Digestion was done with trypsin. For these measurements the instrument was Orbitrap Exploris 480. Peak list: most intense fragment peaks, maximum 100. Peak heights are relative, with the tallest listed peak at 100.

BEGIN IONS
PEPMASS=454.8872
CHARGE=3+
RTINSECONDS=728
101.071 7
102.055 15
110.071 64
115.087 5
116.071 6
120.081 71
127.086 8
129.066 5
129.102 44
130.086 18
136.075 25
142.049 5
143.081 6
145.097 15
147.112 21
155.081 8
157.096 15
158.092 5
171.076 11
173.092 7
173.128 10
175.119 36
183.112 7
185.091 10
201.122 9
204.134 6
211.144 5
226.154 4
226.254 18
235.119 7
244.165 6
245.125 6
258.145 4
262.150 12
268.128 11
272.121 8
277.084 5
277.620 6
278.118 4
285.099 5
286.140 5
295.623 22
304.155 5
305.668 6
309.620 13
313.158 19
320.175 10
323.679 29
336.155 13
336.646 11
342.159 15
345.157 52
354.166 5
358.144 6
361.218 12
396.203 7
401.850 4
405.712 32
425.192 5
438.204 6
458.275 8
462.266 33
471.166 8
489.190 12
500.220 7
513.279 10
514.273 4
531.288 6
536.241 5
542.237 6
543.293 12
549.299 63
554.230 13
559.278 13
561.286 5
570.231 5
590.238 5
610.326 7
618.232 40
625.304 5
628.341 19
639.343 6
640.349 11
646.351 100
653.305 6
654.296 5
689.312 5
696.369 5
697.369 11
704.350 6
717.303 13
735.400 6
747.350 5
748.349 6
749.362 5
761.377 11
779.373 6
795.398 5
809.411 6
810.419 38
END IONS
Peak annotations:
| m/z | ion |
|---|---|
| 175.119 | y_1 +R |
| 262.150 | y_2 +S |
| 361.218 | y_3 +V |
| 462.266 | y_4 +T |
| 549.299 | y_5 +S |
| 646.351 | y_6 +P |
| 323.679 | y_6^2 |
| 342.159 | b_3 +FGH |
| 489.190 | b_4 +M(+15.99) |
| 618.232 | b_5 +E |
| 309.620 | b_5^2 |
| 717.303 | b_6 +V |
| 158.092 | y_1-NH3 |
| 245.125 | y_2-NH3 |
| 531.288 | y_5-H2O |
| 628.341 | y_6-H2O |
| 425.192 | b_4-CH4SO |
| 653.305 | b_6-CH4SO |
| 590.238 | a_5 |
| 157.096 | int. PS-CO |
| 173.128 | int. TV-CO |
| 183.112 | int. TV-H2O |
| 185.091 | int. PS |
| 201.122 | int. TV |
| 268.128 | int. PST-H2O |
| 277.084 | int. M(+15.99)E |
| 285.099 | int. HM(+15.99) |
| 286.140 | int. PST |
| 471.166 | int. GHM(+15.99)E |
| 102.055 | Imm-E |
| 110.071 | Imm-H |
| 120.081 | Imm-F |
Top hit: FGHM(+15.99)EVPSTVSR, probability 99%
PTMs: oxidation on M4; Calculated mass: 1361.6398 Da; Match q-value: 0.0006; Neutral mass: 1361.640 Da; Residues the ladder does not order: F1-H3